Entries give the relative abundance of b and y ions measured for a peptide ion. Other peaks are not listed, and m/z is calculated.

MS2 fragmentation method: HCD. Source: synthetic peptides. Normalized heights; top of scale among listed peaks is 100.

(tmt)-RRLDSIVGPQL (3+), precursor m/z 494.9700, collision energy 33
132.102 14 y1
260.160 1 y2
357.213 2 y3
385.745 10 b4++
429.261 6 b5++
485.803 13 b6++
535.338 20 b7++
563.848 100 b8++
612.375 6 b9++
676.404 17 b10++

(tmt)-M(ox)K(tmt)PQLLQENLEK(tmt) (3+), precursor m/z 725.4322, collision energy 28
367.735 25 b2++
376.276 69 y1
377.206 6 b1
480.291 31 b4++
495.277 6 y6++
505.318 100 y2
536.833 62 b5++
593.375 100 b6++
618.402 38 y3
657.404 88 b7++
720.917 12 y10++
721.926 69 b8++
732.445 56 y4
734.464 6 b2
778.947 38 b9++
835.489 25 b10++
861.488 38 y5
989.547 25 y6
1102.631 12 y7

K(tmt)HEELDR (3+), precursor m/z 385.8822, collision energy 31
175.119 48 y1
248.166 100 b2++
290.146 9 y2
312.687 26 b3++
377.208 11 b4++
399.691 27 y6++
403.230 21 y3
491.264 3 b6++
495.324 9 b2
532.273 41 y4
661.315 73 y5
798.374 2 y6

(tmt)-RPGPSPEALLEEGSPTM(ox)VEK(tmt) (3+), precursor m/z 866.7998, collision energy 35
270.676 1 b3++
362.719 4 b5++
376.276 82 y1
386.271 33 b1
426.739 3 y5++
475.265 15 y6++
475.766 77 b7++
483.324 1 b2
505.318 100 y2
511.285 72 b8++
518.781 2 y7++
540.346 2 b3
567.827 77 b9++
604.387 75 y3
624.369 38 b10++
688.890 40 b11++
724.430 7 b5
751.422 15 y4
753.412 22 b12++
781.922 24 b13++
825.438 10 b14++
852.470 10 y5
949.523 16 y6
950.526 38 b7
1021.563 23 b8
1036.555 2 y7
1093.576 6 y8
1134.647 22 b9
1222.619 6 y9
1247.731 7 b10
1376.774 10 b11
1505.816 7 b12
1562.838 6 b13
1577.829 4 y12
1649.870 5 b14

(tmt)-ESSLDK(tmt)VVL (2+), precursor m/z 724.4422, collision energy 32
231.170 2 y2
359.213 16 b1
446.245 7 b2
533.277 4 b3
559.827 23 b6++
609.361 71 b7++
646.361 5 b4
658.895 100 b8++
687.497 34 y4
761.388 38 b5
802.524 5 y5
915.608 3 y6
1002.640 3 y7
1089.672 8 y8

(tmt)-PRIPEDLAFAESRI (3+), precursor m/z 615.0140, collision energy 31
132.102 2 y1
242.166 6 b2++
298.708 2 b3++
361.695 5 y6++
375.235 40 y3
411.755 8 b5++
469.269 100 b6++
504.278 8 y4
525.811 22 b7++
561.329 34 b8++
575.315 20 y5
634.864 23 b9++
670.382 14 b10++
722.383 26 y6
734.904 38 b11++
778.420 2 b12++
793.420 18 y7
906.504 26 y8
937.530 5 b6
1021.531 3 y9
1121.652 3 b8